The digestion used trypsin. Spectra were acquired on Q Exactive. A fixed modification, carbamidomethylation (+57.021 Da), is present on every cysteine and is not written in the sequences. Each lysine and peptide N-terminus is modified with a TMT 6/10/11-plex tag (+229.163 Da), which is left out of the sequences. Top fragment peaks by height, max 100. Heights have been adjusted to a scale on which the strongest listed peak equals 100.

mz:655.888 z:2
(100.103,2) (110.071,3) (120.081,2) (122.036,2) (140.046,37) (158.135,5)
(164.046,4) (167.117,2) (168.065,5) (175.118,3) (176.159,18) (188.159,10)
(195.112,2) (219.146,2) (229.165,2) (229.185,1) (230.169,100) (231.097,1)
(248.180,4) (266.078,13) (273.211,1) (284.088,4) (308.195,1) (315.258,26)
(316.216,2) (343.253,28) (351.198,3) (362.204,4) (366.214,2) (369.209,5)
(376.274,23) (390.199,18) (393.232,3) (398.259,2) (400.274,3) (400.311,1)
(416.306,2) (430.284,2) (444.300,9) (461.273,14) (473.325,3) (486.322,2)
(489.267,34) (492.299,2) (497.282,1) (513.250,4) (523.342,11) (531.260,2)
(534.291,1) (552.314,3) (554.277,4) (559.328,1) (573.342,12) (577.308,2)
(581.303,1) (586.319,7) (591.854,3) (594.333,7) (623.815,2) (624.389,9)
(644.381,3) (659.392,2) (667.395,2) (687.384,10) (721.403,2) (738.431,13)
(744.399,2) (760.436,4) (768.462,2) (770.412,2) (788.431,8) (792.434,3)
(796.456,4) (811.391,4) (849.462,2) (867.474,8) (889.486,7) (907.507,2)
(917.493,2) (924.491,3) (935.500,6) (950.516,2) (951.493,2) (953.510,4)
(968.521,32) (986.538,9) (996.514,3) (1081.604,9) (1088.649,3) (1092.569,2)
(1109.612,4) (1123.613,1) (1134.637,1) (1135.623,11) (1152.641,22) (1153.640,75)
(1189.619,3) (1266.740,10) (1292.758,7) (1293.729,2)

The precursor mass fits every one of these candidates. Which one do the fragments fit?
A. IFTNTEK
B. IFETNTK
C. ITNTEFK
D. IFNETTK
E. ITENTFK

Choice E (ITENTFK). The counts of b and y ions that match are 4 for A, 4 for B, 9 for C, 4 for D and 12 for E.

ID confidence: 99%
Peak annotations:
y1: 376.27
y2: 523.34
y3: 624.39
y4: 738.43
y5: 867.47
y6: 968.52
b1: 343.25
b2: 444.30
b3: 573.34
b4: 687.38
b5: 788.43
b6: 935.50
y4-17: 721.40
y5-18: 849.46
y6-18: 950.52
y6-17: 951.49
b6-18: 917.49
a1: 315.26
a2: 416.31
a4: 659.39
a5: 760.44
a6: 907.51
immonium F: 120.08
tag ion: 230.17